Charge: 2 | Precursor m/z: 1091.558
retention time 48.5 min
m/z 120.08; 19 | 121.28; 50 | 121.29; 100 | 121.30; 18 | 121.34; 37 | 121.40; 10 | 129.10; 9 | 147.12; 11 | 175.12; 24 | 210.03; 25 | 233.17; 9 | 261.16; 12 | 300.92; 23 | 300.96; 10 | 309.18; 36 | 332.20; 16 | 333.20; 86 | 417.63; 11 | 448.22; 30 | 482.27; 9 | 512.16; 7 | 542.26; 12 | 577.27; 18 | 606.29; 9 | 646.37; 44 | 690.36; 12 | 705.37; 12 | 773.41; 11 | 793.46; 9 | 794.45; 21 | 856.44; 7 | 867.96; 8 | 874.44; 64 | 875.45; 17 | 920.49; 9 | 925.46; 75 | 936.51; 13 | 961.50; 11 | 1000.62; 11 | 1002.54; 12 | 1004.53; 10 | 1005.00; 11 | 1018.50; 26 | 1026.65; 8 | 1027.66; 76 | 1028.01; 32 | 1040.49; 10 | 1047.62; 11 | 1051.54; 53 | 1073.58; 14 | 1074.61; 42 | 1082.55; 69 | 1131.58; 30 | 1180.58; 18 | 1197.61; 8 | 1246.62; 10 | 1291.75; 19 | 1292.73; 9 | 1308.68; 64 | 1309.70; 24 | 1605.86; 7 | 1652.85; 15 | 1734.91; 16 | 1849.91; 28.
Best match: IFAYGIRDDEKPSLEDWK - 99%
PTMs: none; Intensity explained: 49%; Cleavages seen: 11 of 17; Stretches of unproven order: I1-F2, Y4-D8, P12-S13
Labelled peaks: 333.20 is y2, 925.46 is b16 2+, 1082.55 is parent-H2O 2+, 1308.68 is b11, 874.44 is y7, 1051.54 is b9, 448.22 is y3, 1131.58 is y9, 1849.91 is b16, 1018.50 is b17 2+, 120.08 is Imm-F, 1180.58 is b10, 577.27 is y4, 1734.91 is b15, 332.20 is b3, 936.51 is b8, 261.16 is b2, 690.36 is y5, 1002.54 is y8, 542.26 is int. PSLED, 961.50 is y16 2+, 147.12 is y1, 1246.62 is y10, 233.17 is a2, 129.10 is y1-H2O, 867.96 is b15 2+, 856.44 is y7-H2O, 1605.86 is b14

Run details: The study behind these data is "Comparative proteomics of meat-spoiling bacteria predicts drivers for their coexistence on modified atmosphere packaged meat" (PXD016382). Sample conditions: material: bacterial cells; medium: meat simulation medium; time: exponential growth phase. Protease used: trypsin. Run on Q Exactive HF-X, fragmented with HCD.